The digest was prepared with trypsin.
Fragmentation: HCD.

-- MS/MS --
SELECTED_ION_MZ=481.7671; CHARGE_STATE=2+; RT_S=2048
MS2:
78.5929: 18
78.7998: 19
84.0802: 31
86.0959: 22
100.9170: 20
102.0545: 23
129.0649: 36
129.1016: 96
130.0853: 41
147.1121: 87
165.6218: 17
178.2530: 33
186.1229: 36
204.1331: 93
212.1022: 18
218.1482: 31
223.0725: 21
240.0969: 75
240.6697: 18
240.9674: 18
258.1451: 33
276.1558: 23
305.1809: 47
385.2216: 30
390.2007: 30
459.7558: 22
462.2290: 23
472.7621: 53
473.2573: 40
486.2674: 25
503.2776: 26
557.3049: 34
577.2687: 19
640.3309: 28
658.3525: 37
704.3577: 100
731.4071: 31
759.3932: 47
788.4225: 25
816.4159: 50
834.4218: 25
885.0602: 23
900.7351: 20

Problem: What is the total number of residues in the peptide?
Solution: The peptide has 9 residues.

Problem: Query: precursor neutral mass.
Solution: 961.520 Da; that is (m/z − 1.00728) times 2.

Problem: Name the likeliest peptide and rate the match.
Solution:
* RIDTATTGK (prob. 99%)

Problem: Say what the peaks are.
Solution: 147.1121 y1 +K, 204.1331 y2 +G, 305.1809 y3 +T, 385.2216 b3 +RID, 486.2674 b4 +T, 557.3049 b5 +A, 658.3525 b6 +T, 759.3932 b7 +T, 816.4159 b8 +G, 129.1016 y1-H2O, 130.0853 y1-NH3, 186.1229 y2-H2O, 788.4225 y8-H2O, 640.3309 b6-H2O, 731.4071 a7, 472.7621 parent-H2O++, 473.2573 parent-NH3++, 84.0802 Imm-K-NH3, 86.0959 Imm-L/I

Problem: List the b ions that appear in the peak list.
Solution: b3, b4, b5, b6, b7 and b8.

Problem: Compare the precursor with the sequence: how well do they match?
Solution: The m/z should be 481.7669 in theory, so the error is +0.4 ppm.

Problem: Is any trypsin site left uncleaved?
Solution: 1, after R1.